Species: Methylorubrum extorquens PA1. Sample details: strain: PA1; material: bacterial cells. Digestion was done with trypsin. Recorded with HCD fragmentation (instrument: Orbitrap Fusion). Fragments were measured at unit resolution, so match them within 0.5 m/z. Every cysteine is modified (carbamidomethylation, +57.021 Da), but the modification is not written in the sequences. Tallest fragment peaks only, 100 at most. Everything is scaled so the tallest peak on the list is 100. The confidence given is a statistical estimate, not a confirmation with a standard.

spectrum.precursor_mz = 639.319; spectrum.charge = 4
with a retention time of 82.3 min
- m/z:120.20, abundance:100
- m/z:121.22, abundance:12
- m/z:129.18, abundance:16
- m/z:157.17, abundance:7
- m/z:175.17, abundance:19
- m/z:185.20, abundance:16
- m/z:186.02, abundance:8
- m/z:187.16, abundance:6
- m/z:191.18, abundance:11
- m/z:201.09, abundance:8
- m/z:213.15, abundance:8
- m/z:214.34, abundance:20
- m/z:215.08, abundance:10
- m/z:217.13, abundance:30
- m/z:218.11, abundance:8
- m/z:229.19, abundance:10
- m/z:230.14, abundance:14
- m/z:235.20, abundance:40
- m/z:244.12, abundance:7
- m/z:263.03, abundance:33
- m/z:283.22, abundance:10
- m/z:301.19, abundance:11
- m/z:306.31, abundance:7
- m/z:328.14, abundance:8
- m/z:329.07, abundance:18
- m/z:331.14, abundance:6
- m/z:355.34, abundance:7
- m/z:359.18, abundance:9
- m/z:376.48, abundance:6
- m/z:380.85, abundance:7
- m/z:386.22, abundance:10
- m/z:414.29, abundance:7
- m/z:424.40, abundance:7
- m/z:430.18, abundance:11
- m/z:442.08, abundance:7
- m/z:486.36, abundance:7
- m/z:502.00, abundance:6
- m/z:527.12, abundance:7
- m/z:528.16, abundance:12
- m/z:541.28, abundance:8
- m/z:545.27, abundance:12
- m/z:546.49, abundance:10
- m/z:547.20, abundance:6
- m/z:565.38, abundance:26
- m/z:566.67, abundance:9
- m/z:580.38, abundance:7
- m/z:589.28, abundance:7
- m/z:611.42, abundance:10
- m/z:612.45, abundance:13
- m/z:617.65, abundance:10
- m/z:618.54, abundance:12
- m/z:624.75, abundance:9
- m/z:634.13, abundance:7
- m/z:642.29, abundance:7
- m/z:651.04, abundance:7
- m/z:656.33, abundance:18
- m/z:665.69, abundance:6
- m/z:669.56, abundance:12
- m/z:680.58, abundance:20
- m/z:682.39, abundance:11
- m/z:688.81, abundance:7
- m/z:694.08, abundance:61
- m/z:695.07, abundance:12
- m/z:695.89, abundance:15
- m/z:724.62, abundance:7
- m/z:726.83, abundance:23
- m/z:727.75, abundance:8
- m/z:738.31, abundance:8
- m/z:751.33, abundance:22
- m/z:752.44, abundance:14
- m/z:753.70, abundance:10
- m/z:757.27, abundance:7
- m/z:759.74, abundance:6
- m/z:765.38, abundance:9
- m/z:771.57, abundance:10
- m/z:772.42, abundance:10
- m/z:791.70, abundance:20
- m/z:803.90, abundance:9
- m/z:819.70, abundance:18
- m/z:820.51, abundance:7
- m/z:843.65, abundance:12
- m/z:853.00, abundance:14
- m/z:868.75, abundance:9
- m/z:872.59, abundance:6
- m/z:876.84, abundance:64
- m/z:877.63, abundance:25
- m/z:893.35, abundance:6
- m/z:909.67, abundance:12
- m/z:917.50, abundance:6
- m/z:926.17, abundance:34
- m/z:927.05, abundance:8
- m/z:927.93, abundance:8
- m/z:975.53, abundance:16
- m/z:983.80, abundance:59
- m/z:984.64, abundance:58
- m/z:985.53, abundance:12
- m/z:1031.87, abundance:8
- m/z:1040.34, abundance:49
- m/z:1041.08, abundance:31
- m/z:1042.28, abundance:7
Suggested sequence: FDGGVLDVNWRPFSNVADFKDR
Confidence: very high, 99%
Lower-ranked matches: none found
PTMs: none | Formula: C116H168N32O34 | Monoisotopic mass: 2553.2401 Da | Backbone bonds with an ion: 10 of 21 | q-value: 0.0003
What each peak is: imm F 120.20 | y1-18 157.17 | y1 175.17 | a2 235.20 | b2 263.03 | y4^2 283.22 | b4-18 359.18 | y4 565.38 | b6 589.28 | y16^3 656.33 | y17^3 694.08 | y12^2 or y18^3 726.83 | y6 751.33 | y13^2 819.70 | b15^2 853.00 | y14^2 876.84 | b9 917.50 | y15^2 926.17 | y16^2 983.80 | y17^2 1040.34